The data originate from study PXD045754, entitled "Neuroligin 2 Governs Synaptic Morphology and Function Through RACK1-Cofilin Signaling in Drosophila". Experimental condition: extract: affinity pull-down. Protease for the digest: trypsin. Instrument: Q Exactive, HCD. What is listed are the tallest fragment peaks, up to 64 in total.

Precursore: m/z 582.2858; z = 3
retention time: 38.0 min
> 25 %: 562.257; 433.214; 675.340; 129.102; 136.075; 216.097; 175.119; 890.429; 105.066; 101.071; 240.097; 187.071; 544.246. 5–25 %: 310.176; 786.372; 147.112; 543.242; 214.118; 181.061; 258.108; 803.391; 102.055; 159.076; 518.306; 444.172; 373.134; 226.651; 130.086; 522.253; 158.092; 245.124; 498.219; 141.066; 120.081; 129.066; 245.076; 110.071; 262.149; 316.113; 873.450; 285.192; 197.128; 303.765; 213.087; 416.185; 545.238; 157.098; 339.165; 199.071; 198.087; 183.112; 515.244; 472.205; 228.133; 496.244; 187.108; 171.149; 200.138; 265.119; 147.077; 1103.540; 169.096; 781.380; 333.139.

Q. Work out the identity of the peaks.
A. y1 +R = 175.119, y2 +S = 262.149, y4 +GN = 433.214, y5 +E = 562.257, y6 +L = 675.340, y7 +Q = 803.391, y8 +S = 890.429, y11 +GGV = 1103.540, b2 +AD = 187.071, b3 +E = 316.113, b4 +Q = 444.172, b5 +V = 543.242, y1-NH3 = 158.092, y2-NH3 = 245.124, y4-NH3 = 416.185, y5-H2O = 544.246, y7-NH3 = 786.372, a2 = 159.076, a5 = 515.244, int(VG-CO) = 129.102, int(VG) = 157.098, int(VS-H2O) = 169.096, int(VS) = 187.108, int(SQ-H2O) = 198.087, int(QV-CO) = 200.138, int(VGG) = 214.118, int(SQ) = 216.097, int(QV) = 228.133, int(EQ-H2O) = 240.097, int(DE) = 245.076, int(EQ) = 258.108, int(DEQ) = 373.134, int(DEQV) = 472.205, imm Q = 101.071, imm E = 102.055

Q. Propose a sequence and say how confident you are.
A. ADEQVVGGVSQLEGNSR (near certain, 99%)

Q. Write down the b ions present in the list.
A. b2, b3, b4 and b5.

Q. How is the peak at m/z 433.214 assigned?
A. What appears at m/z 433.214 is y4, namely the last 4 residues (GNSR), charge 1+.

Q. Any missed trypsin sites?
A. The peptide contains none.